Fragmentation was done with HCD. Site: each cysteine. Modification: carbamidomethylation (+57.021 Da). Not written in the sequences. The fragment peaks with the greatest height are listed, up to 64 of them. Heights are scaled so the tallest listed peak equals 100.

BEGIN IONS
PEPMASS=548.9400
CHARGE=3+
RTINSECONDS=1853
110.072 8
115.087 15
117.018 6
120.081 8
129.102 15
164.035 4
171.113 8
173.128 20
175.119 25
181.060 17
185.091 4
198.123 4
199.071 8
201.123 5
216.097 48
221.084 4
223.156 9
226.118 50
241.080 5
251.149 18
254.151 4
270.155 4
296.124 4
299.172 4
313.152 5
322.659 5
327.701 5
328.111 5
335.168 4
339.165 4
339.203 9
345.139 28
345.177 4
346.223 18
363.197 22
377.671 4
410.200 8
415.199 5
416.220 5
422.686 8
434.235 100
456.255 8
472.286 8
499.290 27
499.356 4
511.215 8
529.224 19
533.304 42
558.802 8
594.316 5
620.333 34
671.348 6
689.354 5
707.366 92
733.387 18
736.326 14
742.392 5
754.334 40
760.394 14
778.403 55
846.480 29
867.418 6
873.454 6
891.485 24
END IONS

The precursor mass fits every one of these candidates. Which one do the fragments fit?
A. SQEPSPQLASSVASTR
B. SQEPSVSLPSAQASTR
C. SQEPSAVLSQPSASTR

Which one? A, SQEPSPQLASSVASTR.

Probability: 90%
Ions assigned: 175.12 y1 | 363.20 y3 | 434.24 y4 | 533.30 y5 | 620.33 y6 | 707.37 y7 | 778.40 y8 | 891.49 y9 | 558.80 y11^2 | 216.10 b2 | 345.14 b3 | 529.22 b5 | 754.33 b7 | 867.42 b8 | 416.22 y4-18 | 689.35 y7-18 | 760.39 y8-18 | 199.07 b2-17 | 328.11 b3-17 | 511.22 b5-18 | 736.33 b7-18 | 171.11 internal-VA | 185.09 internal-PS | 198.12 internal-PQ-28 | 226.12 internal-PQ | 313.15 internal-SPQ | 339.20 internal-PQL | 345.18 internal-ASSV | 410.20 internal-PSPQ